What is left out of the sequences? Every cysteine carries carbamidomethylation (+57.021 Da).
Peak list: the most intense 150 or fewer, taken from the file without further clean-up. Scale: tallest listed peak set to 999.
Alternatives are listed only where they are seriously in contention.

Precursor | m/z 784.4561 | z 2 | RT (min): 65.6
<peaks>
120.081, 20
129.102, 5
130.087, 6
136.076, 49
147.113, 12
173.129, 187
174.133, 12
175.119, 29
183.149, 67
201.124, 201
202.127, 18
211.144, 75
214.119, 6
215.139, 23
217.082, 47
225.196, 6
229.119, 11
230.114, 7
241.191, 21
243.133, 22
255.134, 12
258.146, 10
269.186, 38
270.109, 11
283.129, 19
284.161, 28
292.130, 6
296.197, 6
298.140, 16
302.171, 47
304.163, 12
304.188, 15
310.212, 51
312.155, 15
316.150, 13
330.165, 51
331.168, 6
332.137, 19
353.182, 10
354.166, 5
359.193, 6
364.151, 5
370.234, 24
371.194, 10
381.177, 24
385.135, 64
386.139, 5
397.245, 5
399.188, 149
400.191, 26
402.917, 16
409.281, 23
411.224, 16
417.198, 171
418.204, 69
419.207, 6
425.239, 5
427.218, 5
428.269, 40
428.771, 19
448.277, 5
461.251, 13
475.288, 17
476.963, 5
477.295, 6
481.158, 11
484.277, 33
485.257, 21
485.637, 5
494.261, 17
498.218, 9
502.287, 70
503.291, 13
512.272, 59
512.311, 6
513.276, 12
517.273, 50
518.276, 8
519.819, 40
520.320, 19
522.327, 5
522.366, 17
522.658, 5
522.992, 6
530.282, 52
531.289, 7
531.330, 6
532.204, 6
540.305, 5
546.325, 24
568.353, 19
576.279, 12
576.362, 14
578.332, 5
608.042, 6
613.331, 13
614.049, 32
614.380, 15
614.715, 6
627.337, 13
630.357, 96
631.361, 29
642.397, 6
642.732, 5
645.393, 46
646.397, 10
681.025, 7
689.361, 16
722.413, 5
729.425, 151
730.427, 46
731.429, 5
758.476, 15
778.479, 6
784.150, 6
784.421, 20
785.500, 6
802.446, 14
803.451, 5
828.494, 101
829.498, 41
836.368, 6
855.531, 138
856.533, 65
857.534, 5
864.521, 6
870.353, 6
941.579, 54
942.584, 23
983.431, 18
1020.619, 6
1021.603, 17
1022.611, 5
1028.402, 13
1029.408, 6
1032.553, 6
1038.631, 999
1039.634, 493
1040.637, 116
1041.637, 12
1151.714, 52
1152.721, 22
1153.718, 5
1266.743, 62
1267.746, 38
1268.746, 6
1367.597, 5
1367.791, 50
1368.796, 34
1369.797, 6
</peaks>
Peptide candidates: {"SLTDLPLVVLVNER": "99%"}
Error: -0.3 ppm; Explained intensity: 76%; Cleavages seen: 11 of 13; Protein match: Carboxyl-terminal-processing protease (ctpB, P75023); Precursor neutral mass: 1566.898 Da; Order not fixed by the main ion series: S1-L2, V11-N12
Fragment matches: [(1038.631, "y9"), (1039.634, "y9 iso1"), (201.124, "b2"), (173.129, "a2"), (417.198, "b4"), (729.425, "y6"), (399.188, "b4-H2O"), (1040.637, "y9 iso2"), (828.494, "y7"), (630.357, "y5"), (211.144, "internal-LP"), (502.287, "a5"), (418.204, "b4 iso1"), (183.149, "internal-LP-CO"), (1266.743, "y11"), (512.272, "b5-H2O"), (941.579, "y8"), (1151.714, "y10"), (530.282, "b5"), (310.212, "internal-PLV"), (330.165, "internal-LTD"), (517.273, "y4"), (1367.791, "y12"), (217.082, "internal-TD"), (302.171, "b3"), (730.427, "y6 iso1"), (829.498, "y7 iso1"), (519.819, "y9^2"), (1267.746, "y11 iso1"), (1368.796, "y12 iso1"), (631.361, "y5 iso1"), (175.119, "y1"), (284.161, "b3-H2O"), (400.191, "y3-H2O"), (215.139, "internal-LT"), (409.281, "internal-PLVV"), (942.584, "y8 iso1"), (1152.721, "y10 iso1"), (520.320, "y9^2 iso1"), (202.127, "b2 iso1"), (522.366, "internal-PLVVL"), (1021.603, "y9-NH3"), (312.155, "internal-LTD-H2O"), (576.362, "y10^2"), (613.331, "y5-NH3"), (627.337, "b6"), (503.291, "a5 iso1"), (513.276, "b5-H2O iso1"), (1041.637, "y9 iso3"), (304.163, "y2"), (174.133, "a2 iso1"), (229.119, "internal-DL"), (518.276, "y4 iso1"), (531.289, "b5 iso1"), (1268.746, "y11 iso2"), (419.207, "b4 iso2"), (1369.797, "y12 iso2"), (1020.619, "y9-H2O"), (331.168, "internal-LTD iso1"), (214.119, "internal-VN"), (1153.718, "y10 iso2"), (427.218, "internal-TDLP"), (731.429, "y6 iso2"), (1022.611, "y9-NH3 iso1"), (722.413, "b7-H2O")]

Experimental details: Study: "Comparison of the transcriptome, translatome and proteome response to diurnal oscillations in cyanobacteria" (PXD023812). The sample was sourced from Synechocystis sp. PCC 6803 substr. GT-I. Sample details: strain: PCC 6803 substrain GT-I; material: cells; medium: BG-11; setting: turbidostat photobioreactor, artificial day-night light regime, 7% CO2. Proteins were cut into peptides with trypsin. Recorded with HCD fragmentation (instrument: Q Exactive HF).